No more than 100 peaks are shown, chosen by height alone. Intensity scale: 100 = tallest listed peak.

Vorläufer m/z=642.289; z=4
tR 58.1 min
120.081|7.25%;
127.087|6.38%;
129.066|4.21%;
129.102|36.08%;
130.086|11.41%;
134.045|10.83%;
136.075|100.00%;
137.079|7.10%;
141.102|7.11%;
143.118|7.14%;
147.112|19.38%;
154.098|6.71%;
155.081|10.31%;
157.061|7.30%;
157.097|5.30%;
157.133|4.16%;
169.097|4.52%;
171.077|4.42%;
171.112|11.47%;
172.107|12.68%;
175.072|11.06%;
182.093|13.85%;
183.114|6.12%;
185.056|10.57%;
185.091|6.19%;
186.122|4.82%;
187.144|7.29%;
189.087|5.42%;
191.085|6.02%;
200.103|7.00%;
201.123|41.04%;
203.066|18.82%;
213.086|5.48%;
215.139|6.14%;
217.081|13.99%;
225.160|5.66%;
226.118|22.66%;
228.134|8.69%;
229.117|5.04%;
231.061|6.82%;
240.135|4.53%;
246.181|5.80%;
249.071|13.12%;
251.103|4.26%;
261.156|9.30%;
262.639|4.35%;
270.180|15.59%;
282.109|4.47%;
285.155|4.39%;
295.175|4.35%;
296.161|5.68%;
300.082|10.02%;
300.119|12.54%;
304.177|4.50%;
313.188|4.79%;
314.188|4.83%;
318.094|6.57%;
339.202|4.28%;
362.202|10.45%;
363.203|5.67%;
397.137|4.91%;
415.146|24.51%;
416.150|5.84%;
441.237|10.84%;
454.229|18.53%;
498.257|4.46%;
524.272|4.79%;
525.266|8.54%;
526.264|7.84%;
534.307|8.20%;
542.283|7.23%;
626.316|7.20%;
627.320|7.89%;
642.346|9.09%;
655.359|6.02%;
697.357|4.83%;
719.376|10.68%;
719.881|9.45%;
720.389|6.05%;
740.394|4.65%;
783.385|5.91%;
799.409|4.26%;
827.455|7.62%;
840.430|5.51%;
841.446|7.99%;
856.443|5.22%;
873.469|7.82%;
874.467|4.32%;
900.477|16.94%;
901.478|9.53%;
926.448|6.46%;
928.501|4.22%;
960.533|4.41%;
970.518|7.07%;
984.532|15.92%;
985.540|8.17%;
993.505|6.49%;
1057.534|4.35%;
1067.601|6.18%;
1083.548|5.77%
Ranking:
* RFHTLSGGKPQLDPSDDYTDSDD (secure, 99%)
Intensity explained: 35%; Source protein: Macrodomain Ori protein (PMI3296, B4F1T7); Residues: 90-112; Precursor neutral mass: 2565.127 Da
Fragment matches: 134.045 y1 +D, 249.071 y2 +D, 304.177 b2 +RF, 441.237 b3 +H, 542.283 b4 +T, 655.359 b5 +L, 799.409 b7 +SG, 856.443 b8 +G, 984.532 b9 +K, 719.376 b13²⁺, 926.448 b17²⁺, 231.061 y2-H2O, 318.094 y3-H2O, 524.272 b4-H2O, 525.266 b4-NH3, 262.639 b4-H2O²⁺, 282.109 internal DPS-H2O, 300.119 internal DPS, 339.202 internal PQL, 415.146 internal DPSD, 454.229 internal PQLD, 120.081 imm(F), 136.075 imm(Y), 137.079 imm(Y) iso1, 416.150 internal DPSD iso1, 719.881 b13²⁺ iso1, 720.389 b13²⁺ iso2, 985.540 b9 iso1

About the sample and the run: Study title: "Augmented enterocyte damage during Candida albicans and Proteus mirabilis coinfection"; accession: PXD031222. The study's record names Candida albicans and Proteus mirabilis HI4320. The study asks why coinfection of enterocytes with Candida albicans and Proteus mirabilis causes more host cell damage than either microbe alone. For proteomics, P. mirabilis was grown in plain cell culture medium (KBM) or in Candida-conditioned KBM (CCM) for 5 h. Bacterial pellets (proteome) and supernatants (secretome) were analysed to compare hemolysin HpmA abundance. Conditions of this sample: strain: HI4320; medium: KBM cell culture medium; treatment: none (unconditioned medium); time: 5 h. The enzyme used for digestion was trypsin. Tandem mass spectra were obtained on Q Exactive HF.